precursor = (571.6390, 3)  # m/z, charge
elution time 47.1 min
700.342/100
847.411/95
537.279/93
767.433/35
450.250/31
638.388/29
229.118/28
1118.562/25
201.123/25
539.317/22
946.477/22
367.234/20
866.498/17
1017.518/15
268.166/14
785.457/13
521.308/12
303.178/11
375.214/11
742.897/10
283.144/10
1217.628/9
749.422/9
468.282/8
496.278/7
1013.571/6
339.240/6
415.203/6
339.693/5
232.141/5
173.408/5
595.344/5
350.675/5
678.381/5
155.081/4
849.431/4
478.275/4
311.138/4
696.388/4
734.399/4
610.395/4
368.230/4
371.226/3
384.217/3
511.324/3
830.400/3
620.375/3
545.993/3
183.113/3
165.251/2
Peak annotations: y2 at 232.14 | y3 at 303.18 | y4 at 450.25 | y5 at 537.28 | y6 at 700.34 | y6++ at 350.68 | y7 at 847.41 | y8 at 946.48 | y9 at 1017.52 | y10 at 1118.56 | y11 at 1217.63 | y14++ at 742.90 | b2 at 229.12 | b5 at 496.28 | b6 at 595.34 | b7 at 696.39 | b8 at 767.43 | b9 at 866.50 | b10 at 1013.57 | y7-H2O++ at 415.20 | b7-H2O at 678.38 | b8-H2O at 749.42 | a2 at 201.12 | a5 at 468.28 | int PG at 155.08 | int PGI at 268.17 | int FY-CO at 283.14 | int FY at 311.14 | int PGIV at 367.23 | int GIVT at 371.23 | int PGIVTA at 539.32
First choice: VEPGIVTAVFYSFAGR, confident, 99%
PTMs: none; Calculated monoisotopic mass: 1711.8934 Da; Precursor error: +1.1 ppm; Explained intensity: 84%; Backbone bonds with an ion: 11 of 15; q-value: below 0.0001; Source protein: Uncharacterized protein (FEAC_23570, A0A0D8FRH0); Position in protein: 57-72; Taxon: Ferrimicrobium acidiphilum; Precursor neutral mass: 1711.895 Da; Residues the ladder does not order: V1-E2, P3-I5, G15-R16

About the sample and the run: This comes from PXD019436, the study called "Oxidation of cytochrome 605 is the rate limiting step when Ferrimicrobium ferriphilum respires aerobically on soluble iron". The sample was taken from Ferrimicrobium acidiphilum DSM 19497. The sample: strain: DSM 19497; material: cells. Enzymatic digestion was performed using trypsin. Acquisition details: instrument Orbitrap Fusion, fragmentation HCD.